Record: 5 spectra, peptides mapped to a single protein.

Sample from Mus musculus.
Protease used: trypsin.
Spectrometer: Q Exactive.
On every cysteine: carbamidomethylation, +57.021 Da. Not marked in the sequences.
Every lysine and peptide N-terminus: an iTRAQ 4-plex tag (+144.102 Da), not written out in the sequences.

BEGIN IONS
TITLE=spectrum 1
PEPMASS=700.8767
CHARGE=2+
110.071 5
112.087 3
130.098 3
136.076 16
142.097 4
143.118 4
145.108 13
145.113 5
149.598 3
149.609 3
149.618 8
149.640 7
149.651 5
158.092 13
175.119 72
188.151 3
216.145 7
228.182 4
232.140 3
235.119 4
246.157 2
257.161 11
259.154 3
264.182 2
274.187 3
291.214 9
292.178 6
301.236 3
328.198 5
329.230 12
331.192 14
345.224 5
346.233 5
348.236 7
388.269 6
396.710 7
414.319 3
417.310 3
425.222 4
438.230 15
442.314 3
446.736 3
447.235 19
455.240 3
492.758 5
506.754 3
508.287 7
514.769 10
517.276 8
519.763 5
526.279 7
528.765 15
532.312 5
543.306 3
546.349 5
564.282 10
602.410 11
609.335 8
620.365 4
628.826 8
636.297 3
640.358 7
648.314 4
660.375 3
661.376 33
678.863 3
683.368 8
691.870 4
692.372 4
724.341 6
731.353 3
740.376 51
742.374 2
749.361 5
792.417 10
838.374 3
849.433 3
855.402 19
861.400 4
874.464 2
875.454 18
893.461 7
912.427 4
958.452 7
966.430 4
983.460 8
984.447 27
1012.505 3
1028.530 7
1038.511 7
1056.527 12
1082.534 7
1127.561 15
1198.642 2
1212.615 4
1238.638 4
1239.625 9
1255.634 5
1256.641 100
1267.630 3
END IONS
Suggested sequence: KEDMTYAVR (99%)
Fragment ions: [(112.087, "Imm-R-17"), (136.076, "Imm-Y"), (145.108, "intact tag"), (158.092, "y1-17"), (175.119, "y1"), (257.161, "y2-17"), (274.187, "y2"), (328.198, "y3-17"), (345.224, "y3"), (396.710, "b4(2+)"), (417.310, "b1"), (438.230, "b5-18(2+)"), (447.235, "b5(2+)"), (508.287, "y4"), (519.763, "b6-18(2+)"), (528.765, "b6(2+)"), (546.349, "b2"), (564.282, "b7(2+)"), (609.335, "y5"), (661.376, "b3"), (691.870, "prec-18(2+)"), (692.372, "prec-18(2+)+i"), (740.376, "y6"), (792.417, "b4"), (838.374, "y7-17"), (855.402, "y7"), (875.454, "b5-18"), (893.461, "b5"), (966.430, "y8-18"), (984.447, "y8"), (1028.530, "a6"), (1038.511, "b6-18"), (1056.527, "b6"), (1127.561, "b7")]

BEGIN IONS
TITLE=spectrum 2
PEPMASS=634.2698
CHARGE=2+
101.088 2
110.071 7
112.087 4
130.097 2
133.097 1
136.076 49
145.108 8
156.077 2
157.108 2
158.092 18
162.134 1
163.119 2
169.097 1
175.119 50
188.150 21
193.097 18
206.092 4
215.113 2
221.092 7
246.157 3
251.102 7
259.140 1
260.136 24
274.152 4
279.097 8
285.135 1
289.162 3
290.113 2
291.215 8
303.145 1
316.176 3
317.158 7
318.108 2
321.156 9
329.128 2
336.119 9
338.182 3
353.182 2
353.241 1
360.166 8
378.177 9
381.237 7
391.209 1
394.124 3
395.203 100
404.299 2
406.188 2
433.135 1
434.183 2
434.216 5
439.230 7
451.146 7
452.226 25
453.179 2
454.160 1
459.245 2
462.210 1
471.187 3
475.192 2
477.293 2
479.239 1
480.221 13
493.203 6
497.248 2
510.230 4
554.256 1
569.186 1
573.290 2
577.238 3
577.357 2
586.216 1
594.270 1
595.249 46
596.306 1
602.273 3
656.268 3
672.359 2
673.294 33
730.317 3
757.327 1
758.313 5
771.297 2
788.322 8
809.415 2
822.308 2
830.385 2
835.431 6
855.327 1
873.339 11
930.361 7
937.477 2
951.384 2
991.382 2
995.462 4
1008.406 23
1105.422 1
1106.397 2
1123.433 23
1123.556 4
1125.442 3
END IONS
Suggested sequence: DGYDYDGYR (99%)
Fragment ions: [(112.087, "Imm-R-17"), (136.076, "Imm-Y"), (145.108, "intact tag"), (157.108, "y1-18"), (158.092, "y1-17"), (175.119, "y1"), (193.097, "internal-GY-28"), (221.092, "internal-GY"), (251.102, "internal-YD-28"), (260.136, "b1"), (279.097, "internal-YD"), (289.162, "a2"), (317.158, "b2"), (321.156, "y2-17"), (336.119, "internal-GYD"), (338.182, "y2"), (378.177, "y3-17"), (394.124, "internal-DYD"), (395.203, "y3"), (451.146, "internal-DYDG"), (452.226, "a3"), (462.210, "b3-18"), (480.221, "b3"), (493.203, "y4-17"), (510.230, "y4"), (577.238, "b4-18"), (595.249, "b4"), (656.268, "y5-17"), (673.294, "y5"), (730.317, "a5"), (758.313, "b5"), (771.297, "y6-17"), (788.322, "y6"), (855.327, "b6-18"), (873.339, "b6"), (930.361, "b7"), (951.384, "y7"), (991.382, "y8-17"), (1008.406, "y8")]

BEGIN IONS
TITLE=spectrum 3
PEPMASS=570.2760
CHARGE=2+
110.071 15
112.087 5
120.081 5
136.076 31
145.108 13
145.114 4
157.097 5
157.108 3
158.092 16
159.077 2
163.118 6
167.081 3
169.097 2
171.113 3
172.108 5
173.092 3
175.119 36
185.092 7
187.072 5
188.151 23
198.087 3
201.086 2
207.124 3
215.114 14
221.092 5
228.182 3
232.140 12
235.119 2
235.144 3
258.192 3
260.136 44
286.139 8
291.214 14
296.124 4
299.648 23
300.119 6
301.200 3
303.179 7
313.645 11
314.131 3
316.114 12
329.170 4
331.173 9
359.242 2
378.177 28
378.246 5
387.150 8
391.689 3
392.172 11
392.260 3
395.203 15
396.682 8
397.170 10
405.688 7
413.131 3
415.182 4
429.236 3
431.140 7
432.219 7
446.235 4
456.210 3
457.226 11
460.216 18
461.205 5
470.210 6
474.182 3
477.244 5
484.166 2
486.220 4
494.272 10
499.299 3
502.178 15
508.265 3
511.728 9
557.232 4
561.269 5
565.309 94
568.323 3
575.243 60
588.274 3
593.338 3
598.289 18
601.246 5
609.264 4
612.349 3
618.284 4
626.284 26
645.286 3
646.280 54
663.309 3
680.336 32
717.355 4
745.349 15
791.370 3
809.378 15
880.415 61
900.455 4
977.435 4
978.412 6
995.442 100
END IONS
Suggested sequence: DAEDAVYGR (99%)
Fragment ions: [(112.087, "Imm-R-17"), (136.076, "Imm-Y"), (145.108, "intact tag"), (157.108, "y1-18"), (158.092, "y1-17"), (159.077, "internal-DA-28"), (171.113, "internal-AV"), (173.092, "internal-AE-28"), (175.119, "y1"), (187.072, "internal-DA"), (201.086, "internal-AE"), (215.114, "y2-17"), (221.092, "internal-YG"), (232.140, "y2"), (260.136, "b1"), (286.139, "internal-DAV"), (303.179, "a2"), (316.114, "internal-AED"), (331.173, "b2"), (378.177, "y3-17"), (387.150, "internal-AEDA"), (395.203, "y3"), (396.682, "y7-17(2+)"), (415.182, "internal-EDAV"), (432.219, "a3"), (460.216, "b3"), (477.244, "y4-17"), (494.272, "y4"), (557.232, "b4-18"), (561.269, "prec-18(2+)"), (565.309, "y5"), (575.243, "b4"), (618.284, "a5"), (646.280, "b5"), (663.309, "y6-17"), (680.336, "y6"), (717.355, "a6"), (745.349, "b6"), (791.370, "y7-18"), (809.378, "y7"), (880.415, "y8")]

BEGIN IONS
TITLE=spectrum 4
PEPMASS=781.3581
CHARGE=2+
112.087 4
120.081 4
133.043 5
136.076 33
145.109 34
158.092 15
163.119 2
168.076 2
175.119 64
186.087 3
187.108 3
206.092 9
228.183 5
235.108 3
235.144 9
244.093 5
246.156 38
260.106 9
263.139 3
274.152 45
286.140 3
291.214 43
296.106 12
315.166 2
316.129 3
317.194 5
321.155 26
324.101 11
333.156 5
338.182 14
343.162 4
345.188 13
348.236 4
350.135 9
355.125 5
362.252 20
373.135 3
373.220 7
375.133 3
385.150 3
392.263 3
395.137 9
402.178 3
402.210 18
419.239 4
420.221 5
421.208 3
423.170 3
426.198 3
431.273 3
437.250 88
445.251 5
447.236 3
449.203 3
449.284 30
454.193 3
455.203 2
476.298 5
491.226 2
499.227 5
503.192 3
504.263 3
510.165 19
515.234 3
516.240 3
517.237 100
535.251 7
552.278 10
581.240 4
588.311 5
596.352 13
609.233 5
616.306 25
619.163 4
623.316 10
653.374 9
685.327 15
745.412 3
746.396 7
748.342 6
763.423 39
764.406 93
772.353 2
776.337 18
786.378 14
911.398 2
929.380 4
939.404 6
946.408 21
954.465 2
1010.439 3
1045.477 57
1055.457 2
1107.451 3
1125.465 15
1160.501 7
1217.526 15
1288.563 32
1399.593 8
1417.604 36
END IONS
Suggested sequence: EAGDVCYADVYR (99%)
Fragment ions: [(112.087, "Imm-R-17"), (133.043, "Imm-C(cam)"), (136.076, "Imm-Y"), (145.109, "intact tag"), (158.092, "y1-17"), (175.119, "y1"), (235.108, "internal-YA"), (235.144, "internal-VY-28"), (244.093, "internal-AGD"), (246.156, "a1"), (260.106, "internal-VC"), (263.139, "internal-VY"), (274.152, "b1"), (286.140, "internal-ADV"), (296.106, "internal-CY-28"), (317.194, "a2"), (321.155, "y2-17"), (324.101, "internal-CY"), (338.182, "y2"), (343.162, "internal-AGDV"), (345.188, "b2"), (350.135, "internal-YAD"), (375.133, "internal-DVC"), (395.137, "internal-CYA"), (402.210, "b3"), (419.239, "y3-18"), (420.221, "y3-17"), (423.170, "internal-VCY"), (437.250, "y3"), (449.203, "internal-YADV"), (499.227, "b4-18"), (510.165, "internal-CYAD"), (517.237, "b4"), (535.251, "y4-17"), (552.278, "y4"), (588.311, "a5"), (616.306, "b5"), (623.316, "y5"), (748.342, "a6"), (772.353, "prec-18(2+)"), (776.337, "b6"), (786.378, "y6"), (929.380, "y7-17"), (939.404, "b7"), (946.408, "y7"), (1010.439, "b8"), (1045.477, "y8"), (1107.451, "b9-18"), (1125.465, "b9"), (1160.501, "y9"), (1217.526, "y10"), (1288.563, "y11")]

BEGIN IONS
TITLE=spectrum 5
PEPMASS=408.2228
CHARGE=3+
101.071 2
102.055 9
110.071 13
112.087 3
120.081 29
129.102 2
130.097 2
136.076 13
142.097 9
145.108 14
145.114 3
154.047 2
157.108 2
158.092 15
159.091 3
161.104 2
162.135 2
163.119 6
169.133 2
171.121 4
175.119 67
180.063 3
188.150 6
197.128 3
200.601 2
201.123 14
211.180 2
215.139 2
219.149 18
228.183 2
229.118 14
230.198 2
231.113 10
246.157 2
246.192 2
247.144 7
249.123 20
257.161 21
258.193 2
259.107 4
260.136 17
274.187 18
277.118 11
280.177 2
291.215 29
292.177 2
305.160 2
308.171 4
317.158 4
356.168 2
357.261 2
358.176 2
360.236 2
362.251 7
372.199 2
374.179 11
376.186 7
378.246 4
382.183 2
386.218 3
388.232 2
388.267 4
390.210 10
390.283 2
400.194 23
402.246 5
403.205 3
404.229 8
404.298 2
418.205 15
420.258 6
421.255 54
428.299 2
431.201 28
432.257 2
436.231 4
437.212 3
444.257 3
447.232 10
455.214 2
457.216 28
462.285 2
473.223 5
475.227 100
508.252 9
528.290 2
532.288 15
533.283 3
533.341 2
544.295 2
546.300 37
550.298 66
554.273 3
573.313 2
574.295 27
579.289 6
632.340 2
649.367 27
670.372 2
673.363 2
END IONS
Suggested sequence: DGTGVVEFVR (99%)
Fragment ions: [(102.055, "Imm-E"), (112.087, "Imm-R-17"), (120.081, "Imm-F"), (145.108, "intact tag"), (157.108, "y1-18"), (158.092, "y1-17"), (175.119, "y1"), (201.123, "internal-VE-28"), (219.149, "internal-FV-28"), (229.118, "internal-VE"), (247.144, "internal-FV"), (249.123, "internal-EF-28"), (257.161, "y2-17"), (259.107, "internal-EF-18"), (260.136, "b1"), (274.187, "y2"), (277.118, "internal-EF"), (317.158, "b2"), (358.176, "internal-VEF-18"), (376.186, "internal-VEF"), (390.210, "a3"), (400.194, "b3-18"), (404.229, "y3-17"), (418.205, "b3"), (421.255, "y3"), (447.232, "a4"), (457.216, "b4-18"), (475.227, "b4"), (532.288, "y4-18"), (546.300, "a5"), (550.298, "y4"), (574.295, "b5"), (632.340, "y5-17"), (649.367, "y5"), (673.363, "b6")]

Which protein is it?
Serine/arginine-rich splicing factor 1 (Srsf1, Q6PDM2).

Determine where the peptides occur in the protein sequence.
DAEDAVYGR (66-74), DGYDYDGYR (75-83), EAGDVCYADVYR (143-154), DGTGVVEFVR (155-164), KEDMTYAVR (165-173).

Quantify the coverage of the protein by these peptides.
49 out of 248 residues (20%).